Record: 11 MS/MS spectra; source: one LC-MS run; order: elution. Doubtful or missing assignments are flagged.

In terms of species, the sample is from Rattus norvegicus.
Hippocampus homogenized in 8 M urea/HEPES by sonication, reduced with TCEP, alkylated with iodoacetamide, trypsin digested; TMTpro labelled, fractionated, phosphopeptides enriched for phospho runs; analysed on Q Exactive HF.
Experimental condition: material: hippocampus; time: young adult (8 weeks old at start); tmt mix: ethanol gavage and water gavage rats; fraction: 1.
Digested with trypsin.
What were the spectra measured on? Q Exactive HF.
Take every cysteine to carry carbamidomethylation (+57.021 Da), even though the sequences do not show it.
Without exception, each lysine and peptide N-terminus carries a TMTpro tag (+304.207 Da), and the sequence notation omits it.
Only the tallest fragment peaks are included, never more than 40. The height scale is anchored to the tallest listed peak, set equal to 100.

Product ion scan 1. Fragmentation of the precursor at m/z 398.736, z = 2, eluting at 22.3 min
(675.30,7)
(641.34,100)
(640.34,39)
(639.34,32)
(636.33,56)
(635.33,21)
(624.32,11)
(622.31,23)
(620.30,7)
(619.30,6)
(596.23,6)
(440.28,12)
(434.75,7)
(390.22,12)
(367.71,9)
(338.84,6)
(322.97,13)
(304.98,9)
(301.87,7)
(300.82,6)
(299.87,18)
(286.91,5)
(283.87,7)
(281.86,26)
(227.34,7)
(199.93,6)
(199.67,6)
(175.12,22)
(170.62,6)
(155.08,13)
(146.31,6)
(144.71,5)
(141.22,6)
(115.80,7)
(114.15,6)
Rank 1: not identified

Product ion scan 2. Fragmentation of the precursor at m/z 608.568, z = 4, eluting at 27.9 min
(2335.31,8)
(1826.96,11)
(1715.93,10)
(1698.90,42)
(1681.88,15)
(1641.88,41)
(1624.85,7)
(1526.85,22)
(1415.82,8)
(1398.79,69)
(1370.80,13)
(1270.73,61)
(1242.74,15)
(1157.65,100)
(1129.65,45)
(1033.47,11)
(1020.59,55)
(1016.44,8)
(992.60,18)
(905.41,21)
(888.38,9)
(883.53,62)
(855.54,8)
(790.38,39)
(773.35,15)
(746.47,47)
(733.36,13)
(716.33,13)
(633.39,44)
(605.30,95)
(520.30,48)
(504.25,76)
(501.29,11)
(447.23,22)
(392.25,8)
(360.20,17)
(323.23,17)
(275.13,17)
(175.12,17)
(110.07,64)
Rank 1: unidentified

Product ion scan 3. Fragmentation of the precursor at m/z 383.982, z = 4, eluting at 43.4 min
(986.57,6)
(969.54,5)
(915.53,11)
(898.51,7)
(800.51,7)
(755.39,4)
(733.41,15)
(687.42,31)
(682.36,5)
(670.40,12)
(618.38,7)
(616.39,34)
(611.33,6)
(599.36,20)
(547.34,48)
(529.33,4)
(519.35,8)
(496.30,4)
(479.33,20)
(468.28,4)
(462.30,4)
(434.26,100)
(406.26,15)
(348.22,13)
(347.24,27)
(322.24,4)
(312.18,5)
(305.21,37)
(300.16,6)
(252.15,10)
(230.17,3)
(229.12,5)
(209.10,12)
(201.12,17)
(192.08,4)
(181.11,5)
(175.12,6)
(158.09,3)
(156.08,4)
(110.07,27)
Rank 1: no confident match

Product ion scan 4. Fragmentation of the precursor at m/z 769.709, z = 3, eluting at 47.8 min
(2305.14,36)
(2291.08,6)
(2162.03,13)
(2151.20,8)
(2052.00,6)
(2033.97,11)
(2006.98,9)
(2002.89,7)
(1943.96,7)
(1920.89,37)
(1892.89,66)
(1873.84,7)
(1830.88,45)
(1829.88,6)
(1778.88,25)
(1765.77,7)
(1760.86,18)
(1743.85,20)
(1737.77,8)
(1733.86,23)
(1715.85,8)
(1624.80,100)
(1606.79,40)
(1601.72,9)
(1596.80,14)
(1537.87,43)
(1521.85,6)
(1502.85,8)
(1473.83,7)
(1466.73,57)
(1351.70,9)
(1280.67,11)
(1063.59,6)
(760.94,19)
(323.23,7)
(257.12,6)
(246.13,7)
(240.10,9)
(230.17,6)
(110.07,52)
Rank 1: no reliable match

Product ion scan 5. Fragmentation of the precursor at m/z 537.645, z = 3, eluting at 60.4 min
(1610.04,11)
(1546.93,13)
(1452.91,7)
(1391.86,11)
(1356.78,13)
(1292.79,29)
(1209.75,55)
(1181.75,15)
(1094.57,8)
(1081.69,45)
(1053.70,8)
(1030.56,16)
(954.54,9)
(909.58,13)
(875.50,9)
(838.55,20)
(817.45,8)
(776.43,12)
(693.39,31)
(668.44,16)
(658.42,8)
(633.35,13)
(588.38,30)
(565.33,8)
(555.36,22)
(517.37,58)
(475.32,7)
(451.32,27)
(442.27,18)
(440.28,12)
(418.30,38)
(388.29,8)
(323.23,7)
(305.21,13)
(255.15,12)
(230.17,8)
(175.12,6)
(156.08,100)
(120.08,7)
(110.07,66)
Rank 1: no confident match

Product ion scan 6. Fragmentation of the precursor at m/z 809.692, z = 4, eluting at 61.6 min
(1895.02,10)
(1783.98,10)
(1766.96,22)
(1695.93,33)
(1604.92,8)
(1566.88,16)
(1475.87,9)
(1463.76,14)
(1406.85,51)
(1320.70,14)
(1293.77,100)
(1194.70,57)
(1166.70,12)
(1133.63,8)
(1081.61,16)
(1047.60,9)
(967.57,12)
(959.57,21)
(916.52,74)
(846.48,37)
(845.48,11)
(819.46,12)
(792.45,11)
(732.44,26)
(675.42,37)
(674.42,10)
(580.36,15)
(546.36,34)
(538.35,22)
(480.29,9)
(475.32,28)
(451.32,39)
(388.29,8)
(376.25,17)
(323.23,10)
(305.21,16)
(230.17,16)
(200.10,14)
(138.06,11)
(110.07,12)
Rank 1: no peptide assigned

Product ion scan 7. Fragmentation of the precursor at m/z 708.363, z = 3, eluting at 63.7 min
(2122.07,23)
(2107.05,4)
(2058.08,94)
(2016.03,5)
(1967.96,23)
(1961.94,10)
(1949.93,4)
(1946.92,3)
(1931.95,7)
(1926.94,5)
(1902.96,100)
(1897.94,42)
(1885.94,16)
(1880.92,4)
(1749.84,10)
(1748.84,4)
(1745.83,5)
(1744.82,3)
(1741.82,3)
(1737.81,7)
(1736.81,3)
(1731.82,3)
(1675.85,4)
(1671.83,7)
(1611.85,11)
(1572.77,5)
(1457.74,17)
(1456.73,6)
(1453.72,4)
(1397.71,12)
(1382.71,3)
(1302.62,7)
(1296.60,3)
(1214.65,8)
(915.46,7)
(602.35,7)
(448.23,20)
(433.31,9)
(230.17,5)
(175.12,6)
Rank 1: no reliable match

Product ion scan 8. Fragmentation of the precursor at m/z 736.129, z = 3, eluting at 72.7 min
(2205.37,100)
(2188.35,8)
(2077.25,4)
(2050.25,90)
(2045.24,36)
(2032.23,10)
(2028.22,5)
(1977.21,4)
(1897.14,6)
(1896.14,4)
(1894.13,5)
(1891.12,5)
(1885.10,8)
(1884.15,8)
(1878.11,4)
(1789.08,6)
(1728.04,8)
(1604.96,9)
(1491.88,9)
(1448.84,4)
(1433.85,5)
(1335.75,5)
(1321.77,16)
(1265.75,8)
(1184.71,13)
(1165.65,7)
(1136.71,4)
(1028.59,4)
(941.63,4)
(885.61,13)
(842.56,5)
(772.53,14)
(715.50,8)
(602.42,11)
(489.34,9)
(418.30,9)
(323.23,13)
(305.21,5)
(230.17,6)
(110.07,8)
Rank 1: IALLGDAAVGKTSLLR (0.75) / anything else (0.25)
Fragment ions:
(2205.37,100) (none)
(2188.35,8) (none)
(2077.25,4) (none)
(2050.25,90) (none)
(2045.24,36) (none)
(2032.23,10) (none)
(2028.22,5) (none)
(1977.21,4) (none)
(1897.14,6) (none)
(1896.14,4) (none)
(1894.13,5) (none)
(1891.12,5) (none)
(1885.10,8) (none)
(1884.15,8) (none)
(1878.11,4) (none)
(1789.08,6) (y15)
(1728.04,8) (none)
(1604.96,9) (y13)
(1491.88,9) (y12)
(1448.84,4) (none)
(1433.85,5) (none)
(1335.75,5) (none)
(1321.77,16) (none)
(1265.75,8) (none)
(1184.71,13) (none)
(1165.65,7) (none)
(1136.71,4) (none)
(1028.59,4) (none)
(941.63,4) (none)
(885.61,13) (none)
(842.56,5) (none)
(772.53,14) (b5)
(715.50,8) (b4)
(602.42,11) (b3)
(489.34,9) (b2)
(418.30,9) (b1)
(323.23,13) (none)
(305.21,5) (intact tag)
(230.17,6) (none)
(110.07,8) (none)

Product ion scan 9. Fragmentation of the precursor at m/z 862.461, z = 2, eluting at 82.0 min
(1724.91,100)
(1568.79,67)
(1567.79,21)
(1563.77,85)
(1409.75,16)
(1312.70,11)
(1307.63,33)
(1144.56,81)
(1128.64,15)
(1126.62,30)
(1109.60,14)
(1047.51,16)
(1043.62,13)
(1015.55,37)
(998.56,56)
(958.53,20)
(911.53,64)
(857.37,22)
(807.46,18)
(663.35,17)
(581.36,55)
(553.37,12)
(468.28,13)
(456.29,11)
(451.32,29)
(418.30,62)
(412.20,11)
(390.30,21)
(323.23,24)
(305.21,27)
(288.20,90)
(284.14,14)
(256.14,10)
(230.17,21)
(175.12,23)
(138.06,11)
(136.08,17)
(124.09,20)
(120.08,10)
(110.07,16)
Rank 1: unknown

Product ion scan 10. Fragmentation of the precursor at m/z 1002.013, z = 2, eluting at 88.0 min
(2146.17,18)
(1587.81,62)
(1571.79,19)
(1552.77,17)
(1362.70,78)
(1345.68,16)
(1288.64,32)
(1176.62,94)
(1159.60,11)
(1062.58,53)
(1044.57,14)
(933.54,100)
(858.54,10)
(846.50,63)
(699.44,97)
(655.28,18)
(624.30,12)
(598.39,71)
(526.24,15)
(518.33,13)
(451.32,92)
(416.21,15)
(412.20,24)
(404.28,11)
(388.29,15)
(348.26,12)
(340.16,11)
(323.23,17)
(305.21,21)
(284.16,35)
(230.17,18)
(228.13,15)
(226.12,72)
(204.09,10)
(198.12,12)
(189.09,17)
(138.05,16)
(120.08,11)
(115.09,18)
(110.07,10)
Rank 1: unknown

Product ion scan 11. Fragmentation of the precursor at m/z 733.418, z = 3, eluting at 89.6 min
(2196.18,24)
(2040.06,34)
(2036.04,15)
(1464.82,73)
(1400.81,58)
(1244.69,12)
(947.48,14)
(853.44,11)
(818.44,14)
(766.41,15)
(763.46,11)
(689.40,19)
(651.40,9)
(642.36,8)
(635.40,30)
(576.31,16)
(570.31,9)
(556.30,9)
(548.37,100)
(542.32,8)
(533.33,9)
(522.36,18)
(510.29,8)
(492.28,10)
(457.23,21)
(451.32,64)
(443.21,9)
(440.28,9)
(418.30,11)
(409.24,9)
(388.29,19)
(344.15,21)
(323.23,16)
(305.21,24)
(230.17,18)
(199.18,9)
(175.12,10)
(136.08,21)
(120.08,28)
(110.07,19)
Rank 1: no confident match